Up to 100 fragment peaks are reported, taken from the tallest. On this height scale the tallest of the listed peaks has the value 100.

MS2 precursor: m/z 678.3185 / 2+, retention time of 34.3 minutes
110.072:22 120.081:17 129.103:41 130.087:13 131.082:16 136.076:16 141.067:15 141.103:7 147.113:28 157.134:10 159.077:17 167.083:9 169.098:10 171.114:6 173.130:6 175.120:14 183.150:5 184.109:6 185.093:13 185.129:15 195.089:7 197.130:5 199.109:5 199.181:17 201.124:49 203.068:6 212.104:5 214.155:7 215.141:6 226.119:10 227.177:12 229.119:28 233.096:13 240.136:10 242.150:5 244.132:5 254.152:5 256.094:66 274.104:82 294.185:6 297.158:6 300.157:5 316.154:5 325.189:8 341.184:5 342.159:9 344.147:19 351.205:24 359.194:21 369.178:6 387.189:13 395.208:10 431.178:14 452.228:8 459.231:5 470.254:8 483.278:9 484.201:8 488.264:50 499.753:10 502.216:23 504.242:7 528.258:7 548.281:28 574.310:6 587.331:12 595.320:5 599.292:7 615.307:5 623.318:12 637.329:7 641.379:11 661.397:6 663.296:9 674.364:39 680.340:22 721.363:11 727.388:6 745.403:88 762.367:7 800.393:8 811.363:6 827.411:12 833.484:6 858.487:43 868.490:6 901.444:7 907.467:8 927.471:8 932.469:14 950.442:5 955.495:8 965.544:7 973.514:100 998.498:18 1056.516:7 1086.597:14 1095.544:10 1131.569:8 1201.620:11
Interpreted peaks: 147.113 [y1 +K], 637.329 [y5], 800.393 [y6 +Y], 901.444 [y7 +T], 998.498 [y8 +P], 499.753 [y8 2+], 1095.544 [y9 +P], 548.281 [y9 2+], 129.103 [y1-H2O], 130.087 [y1-NH3], 244.132 [y2-NH3], 233.096 [a2], 120.081 [Imm-F], 136.076 [Imm-Y]
ID: EMPPTYFQTNK [probable]
PTMs: none
Molecular formula: C61H90N14O19S
Precursor mass error: -0.2 ppm
Share of listed intensity explained: 15%
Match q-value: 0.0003
Precursor neutral mass: 1354.622 Da
Order not shown by the fragments: E1-M2, F7-N10

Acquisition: Peptides were produced with trypsin as the protease. Spectra were acquired by HCD fragmentation.